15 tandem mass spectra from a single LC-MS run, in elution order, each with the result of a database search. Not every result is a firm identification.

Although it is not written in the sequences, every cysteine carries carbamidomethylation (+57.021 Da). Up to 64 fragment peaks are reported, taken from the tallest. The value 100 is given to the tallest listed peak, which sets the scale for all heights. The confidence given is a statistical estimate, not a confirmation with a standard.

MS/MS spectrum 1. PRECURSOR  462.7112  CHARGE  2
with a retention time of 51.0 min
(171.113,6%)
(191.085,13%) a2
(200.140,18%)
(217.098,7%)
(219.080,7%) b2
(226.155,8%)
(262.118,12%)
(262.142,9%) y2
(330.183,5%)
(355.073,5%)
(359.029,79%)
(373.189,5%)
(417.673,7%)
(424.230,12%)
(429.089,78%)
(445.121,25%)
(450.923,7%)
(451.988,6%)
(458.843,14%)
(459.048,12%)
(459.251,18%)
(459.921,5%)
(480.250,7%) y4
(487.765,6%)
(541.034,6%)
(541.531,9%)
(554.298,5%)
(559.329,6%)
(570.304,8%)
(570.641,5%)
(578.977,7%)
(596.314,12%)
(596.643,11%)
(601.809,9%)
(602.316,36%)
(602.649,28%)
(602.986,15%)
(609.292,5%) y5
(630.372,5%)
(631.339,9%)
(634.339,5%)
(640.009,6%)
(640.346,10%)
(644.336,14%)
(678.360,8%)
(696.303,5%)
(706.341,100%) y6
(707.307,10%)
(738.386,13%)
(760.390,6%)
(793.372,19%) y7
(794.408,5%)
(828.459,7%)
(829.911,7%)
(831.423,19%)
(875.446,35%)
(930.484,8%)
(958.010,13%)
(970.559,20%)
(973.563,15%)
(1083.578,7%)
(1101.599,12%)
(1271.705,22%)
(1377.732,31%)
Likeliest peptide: MSPEAFDK, 99%

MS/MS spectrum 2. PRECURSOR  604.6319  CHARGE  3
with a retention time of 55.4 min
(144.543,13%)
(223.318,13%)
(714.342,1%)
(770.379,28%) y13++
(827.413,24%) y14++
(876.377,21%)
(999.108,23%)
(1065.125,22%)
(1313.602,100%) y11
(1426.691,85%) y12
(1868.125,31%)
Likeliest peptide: ASNLLYTRNDVSESDK, 90%

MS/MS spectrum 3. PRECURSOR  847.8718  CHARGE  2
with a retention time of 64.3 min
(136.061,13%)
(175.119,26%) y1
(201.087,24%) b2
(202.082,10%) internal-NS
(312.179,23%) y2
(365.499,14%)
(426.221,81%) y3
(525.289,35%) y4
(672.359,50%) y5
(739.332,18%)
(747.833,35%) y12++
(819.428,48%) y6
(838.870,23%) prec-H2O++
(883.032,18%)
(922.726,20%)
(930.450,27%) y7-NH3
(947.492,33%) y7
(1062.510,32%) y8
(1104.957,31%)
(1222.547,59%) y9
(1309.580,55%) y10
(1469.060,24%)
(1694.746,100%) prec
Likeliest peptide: EAANSCDQFFVNHR, 99%

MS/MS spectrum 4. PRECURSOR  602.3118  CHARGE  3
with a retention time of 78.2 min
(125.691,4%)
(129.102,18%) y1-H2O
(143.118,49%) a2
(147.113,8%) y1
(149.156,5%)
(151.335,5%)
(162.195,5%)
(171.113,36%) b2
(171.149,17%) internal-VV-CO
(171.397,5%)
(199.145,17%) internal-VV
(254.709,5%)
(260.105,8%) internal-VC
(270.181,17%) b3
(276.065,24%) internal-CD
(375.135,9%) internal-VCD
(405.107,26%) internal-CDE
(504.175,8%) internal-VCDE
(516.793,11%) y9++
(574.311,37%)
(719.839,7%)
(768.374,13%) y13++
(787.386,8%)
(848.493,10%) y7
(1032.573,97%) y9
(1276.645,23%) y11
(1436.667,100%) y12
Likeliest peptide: AVVVCDEPSTMELKVK, 85% / AVVVCDEPATM[+15.9949]ELKVK, 5%
More than one peptide fits the precursor and some of the fragments.

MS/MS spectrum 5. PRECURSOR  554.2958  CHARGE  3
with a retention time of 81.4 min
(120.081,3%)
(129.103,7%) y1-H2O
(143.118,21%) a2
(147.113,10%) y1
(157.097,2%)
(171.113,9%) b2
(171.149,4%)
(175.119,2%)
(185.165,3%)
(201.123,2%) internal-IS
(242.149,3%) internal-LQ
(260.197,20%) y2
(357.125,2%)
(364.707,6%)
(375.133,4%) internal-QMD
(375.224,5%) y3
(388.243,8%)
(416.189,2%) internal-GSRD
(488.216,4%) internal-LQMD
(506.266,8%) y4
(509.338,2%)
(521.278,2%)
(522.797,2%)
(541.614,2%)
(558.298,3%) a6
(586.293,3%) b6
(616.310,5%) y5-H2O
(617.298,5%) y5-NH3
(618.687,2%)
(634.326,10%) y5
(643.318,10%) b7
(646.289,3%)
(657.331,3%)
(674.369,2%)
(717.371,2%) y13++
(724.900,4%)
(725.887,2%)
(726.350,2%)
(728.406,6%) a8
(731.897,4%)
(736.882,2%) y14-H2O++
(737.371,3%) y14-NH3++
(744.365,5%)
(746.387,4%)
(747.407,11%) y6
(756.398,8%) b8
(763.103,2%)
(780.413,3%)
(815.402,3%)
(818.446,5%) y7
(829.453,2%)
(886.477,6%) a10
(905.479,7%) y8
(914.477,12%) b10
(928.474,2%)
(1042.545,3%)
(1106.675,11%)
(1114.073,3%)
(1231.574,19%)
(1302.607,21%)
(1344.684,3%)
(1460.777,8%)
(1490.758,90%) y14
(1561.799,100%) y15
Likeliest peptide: VAGSRDGISALQMDIK, 99%

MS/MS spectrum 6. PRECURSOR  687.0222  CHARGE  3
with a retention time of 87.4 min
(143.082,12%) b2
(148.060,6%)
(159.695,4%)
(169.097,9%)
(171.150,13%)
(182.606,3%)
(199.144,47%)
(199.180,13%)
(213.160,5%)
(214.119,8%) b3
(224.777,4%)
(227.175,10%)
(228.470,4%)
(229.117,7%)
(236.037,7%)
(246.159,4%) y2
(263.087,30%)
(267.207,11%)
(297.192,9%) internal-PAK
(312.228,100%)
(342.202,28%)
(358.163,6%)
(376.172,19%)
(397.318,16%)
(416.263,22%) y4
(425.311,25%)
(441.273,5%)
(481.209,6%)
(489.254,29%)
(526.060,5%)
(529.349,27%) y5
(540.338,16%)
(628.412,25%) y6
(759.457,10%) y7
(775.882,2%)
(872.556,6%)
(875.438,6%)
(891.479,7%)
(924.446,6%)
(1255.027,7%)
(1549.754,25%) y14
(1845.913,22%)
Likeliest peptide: AAAPAKPM[+15.9949]GPNDYMVIGLAR, 80% / AAAPAKPMGPNDYM[+15.9949]VIGLAR, 5%
The site of the modification is ambiguous.

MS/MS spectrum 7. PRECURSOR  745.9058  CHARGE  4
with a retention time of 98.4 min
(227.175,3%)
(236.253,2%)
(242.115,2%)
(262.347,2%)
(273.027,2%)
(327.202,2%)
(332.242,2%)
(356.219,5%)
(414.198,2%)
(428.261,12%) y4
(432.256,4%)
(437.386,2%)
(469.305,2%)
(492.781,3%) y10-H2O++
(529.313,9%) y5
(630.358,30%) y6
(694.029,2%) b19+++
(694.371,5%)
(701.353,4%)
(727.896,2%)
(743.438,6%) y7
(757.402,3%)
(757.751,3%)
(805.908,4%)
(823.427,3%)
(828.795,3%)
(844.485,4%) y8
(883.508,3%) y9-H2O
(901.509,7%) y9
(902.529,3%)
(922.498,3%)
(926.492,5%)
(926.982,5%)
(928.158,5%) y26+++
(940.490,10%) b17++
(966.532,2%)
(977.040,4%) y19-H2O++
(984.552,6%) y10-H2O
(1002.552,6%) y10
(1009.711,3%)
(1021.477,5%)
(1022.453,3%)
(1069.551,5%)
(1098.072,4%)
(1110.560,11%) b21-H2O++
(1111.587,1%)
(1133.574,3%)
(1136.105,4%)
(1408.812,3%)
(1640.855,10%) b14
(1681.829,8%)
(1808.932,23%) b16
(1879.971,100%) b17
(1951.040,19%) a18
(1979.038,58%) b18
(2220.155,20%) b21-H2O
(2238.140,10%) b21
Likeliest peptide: VVPNDRDITMRELTPAAVTGTLTTPVGR, 90%

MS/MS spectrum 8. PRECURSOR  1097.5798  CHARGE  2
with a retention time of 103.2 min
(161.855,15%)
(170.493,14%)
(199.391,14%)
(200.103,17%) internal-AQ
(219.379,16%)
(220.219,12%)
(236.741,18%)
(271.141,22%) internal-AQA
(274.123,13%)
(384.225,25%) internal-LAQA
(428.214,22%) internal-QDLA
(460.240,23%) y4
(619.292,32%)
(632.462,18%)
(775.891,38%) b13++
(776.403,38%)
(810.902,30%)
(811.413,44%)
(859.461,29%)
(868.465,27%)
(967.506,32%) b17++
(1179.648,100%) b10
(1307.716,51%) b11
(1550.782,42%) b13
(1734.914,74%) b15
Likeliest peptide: VLTPEQRQQVQQDLAQALE, 90%

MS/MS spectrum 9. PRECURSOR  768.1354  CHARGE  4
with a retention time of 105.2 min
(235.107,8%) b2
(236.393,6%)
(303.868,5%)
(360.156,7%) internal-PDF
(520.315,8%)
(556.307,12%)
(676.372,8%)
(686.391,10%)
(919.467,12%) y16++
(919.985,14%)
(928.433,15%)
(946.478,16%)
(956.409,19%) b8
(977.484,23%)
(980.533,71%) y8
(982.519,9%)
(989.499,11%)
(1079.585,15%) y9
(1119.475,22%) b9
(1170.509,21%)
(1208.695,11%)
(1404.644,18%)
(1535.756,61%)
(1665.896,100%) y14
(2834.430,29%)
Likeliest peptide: YAYADRSEYLGDPDFVKVPWQALTHK, 90%

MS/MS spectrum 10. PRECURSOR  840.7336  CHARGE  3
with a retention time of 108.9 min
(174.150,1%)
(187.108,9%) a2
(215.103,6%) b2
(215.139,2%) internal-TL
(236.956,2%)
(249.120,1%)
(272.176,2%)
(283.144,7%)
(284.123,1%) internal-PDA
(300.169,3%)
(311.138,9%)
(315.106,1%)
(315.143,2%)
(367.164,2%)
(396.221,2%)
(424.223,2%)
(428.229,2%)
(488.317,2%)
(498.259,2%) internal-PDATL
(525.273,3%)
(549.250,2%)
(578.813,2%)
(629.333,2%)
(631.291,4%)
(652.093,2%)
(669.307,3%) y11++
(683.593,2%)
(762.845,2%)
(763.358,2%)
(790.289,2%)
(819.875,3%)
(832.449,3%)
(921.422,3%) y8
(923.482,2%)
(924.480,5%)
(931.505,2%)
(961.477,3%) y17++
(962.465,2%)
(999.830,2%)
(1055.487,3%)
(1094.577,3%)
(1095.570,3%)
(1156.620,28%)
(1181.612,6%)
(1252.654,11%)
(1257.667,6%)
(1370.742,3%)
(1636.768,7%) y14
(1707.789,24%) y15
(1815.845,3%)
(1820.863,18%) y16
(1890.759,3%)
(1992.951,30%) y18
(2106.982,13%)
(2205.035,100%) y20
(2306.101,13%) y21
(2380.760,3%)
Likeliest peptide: DVTPDATLAIADREMPGFGEQMR, 90%
Another precursor seems to contribute: FYITPGAVAIVAEDSK (2+, m/z 840.95): b2 (311.138), b3 (424.223), b4 (525.273), y5 (549.250), y9 (931.505), y12 (1156.620), y13 (1257.667), y14 (1370.742)

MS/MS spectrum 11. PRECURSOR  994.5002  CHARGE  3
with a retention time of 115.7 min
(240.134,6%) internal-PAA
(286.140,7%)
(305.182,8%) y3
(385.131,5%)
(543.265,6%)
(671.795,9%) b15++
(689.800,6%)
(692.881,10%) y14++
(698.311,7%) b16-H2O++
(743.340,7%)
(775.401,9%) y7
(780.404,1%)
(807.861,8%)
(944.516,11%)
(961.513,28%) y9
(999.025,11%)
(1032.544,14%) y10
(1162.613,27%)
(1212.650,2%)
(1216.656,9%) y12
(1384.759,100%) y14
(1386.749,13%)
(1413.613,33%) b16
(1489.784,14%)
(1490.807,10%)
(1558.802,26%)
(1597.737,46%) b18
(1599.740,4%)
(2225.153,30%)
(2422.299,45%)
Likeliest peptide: GGGRPDMAQAGGTDAAALPAALASVQGWVSAK, 90%

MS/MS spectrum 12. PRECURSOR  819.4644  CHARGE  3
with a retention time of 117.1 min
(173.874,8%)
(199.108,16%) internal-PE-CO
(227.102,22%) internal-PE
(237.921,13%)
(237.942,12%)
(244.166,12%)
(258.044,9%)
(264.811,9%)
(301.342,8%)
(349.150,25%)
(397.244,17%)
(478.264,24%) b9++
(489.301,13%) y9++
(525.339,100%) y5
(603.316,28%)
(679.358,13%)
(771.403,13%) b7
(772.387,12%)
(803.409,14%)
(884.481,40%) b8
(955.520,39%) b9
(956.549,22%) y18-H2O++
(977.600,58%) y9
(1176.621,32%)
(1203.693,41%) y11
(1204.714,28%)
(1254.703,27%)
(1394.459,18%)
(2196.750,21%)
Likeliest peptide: MARAPMILALANPEPEILPPLAK, 90%

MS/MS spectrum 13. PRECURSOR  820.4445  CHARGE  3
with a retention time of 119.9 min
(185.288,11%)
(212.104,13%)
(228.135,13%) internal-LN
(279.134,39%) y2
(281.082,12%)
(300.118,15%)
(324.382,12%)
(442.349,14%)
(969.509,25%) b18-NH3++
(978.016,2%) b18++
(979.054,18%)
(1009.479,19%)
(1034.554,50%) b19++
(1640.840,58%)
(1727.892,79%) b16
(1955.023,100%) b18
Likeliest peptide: VTGRSEVDDLGKPYPLLNLIYP, 60%

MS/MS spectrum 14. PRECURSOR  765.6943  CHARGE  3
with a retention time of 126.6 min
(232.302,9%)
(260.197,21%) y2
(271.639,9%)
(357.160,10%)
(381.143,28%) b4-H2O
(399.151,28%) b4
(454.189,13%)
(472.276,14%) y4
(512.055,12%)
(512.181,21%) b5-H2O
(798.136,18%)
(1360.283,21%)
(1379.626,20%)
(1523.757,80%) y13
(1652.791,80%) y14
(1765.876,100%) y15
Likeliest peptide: [-17.0265]-QAESMLESMASRIENYPDIK, 90%

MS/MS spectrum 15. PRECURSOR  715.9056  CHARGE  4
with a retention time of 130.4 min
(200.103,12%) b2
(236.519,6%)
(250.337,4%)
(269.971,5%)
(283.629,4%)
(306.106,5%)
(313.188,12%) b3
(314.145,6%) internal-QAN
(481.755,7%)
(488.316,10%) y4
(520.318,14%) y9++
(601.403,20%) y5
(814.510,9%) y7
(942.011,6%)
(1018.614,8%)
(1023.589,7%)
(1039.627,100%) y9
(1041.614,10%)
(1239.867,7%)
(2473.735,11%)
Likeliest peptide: AQILQQAGTSVLAQANQVPQNVLSLLR, 60%

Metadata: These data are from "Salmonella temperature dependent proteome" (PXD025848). Organism: Salmonella enterica subsp. enterica serovar Typhimurium str. 14028S. The study examines how Salmonella Typhimurium adapts its proteome to growth outside the host, combining nutrient-rich (LB) or minimal (PCN) medium with growth temperatures from 8 °C to 37 °C. Whole-cell lysates of wild-type cultures at late-log phase were analysed by label-free quantification, with three biological replicates per condition. Each lower temperature was compared with 37 °C in the same medium. Recorded for this sample: strain: 14028s (NCTC 12023); genotype: wild type; material: whole cell lysate; treatment: growth temperature 20 °C; medium: LB medium. The proteins were cleaved with trypsin. Spectrometer: Q Exactive.